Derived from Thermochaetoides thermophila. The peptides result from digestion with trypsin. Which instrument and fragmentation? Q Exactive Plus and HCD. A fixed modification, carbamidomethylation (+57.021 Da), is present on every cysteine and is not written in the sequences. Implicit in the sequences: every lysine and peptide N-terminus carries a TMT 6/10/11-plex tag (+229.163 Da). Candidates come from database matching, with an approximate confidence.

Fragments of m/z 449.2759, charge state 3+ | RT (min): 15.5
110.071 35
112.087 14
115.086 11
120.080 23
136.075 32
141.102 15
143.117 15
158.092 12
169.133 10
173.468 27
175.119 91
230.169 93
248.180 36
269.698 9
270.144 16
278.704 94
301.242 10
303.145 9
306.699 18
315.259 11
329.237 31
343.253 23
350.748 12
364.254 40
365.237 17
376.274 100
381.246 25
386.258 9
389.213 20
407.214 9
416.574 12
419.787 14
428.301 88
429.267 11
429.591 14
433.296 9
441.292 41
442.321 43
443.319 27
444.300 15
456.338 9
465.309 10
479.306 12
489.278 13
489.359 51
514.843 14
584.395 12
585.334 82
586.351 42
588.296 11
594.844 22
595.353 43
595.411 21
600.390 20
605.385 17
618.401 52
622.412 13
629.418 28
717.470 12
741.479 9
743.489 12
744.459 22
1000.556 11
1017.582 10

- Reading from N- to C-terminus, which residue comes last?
  Arginine, written R.

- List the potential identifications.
  VLYRPVVDR
ID confidence: almost certain, 99%

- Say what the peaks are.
  112.09 → imm R-NH3
136.08 → imm Y
158.09 → y1-NH3
175.12 → y1
230.17 → tag ion
301.24 → a1
329.24 → b1
381.25 → b4^2+
389.21 → y3
442.32 → b2
479.31 → b6^2+
585.33 → y5
586.35 → b8^2+
605.39 → b3
744.46 → b4-NH3
1000.56 → y8-NH3
1017.58 → y8